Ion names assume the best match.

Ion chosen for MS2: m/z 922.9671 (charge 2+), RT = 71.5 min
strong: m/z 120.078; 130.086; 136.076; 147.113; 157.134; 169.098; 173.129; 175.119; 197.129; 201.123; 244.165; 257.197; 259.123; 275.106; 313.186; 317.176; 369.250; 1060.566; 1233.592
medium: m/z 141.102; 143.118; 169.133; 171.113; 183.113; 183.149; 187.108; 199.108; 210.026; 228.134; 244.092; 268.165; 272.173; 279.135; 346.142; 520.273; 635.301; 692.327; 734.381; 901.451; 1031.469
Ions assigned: 147.113 = y1 +K | 520.273 = y6 | 635.301 = y7 +D | 692.327 = y8 +G | 1233.592 = y12 | 313.186 = b3 +LAQ | 130.086 = y1-NH3 | 201.123 = y2-NH3 | 901.451 = y10-H2O | 157.134 = a2 | 244.092 = int(GDA)
Call: LAQLWWQNIGDASSGAK - 0.90
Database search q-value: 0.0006
Order taken from the database: L1-Q3, L4-W5, W6-I9, A12-A16

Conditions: For digestion, trypsin was used. The spectra were recorded on Q Exactive.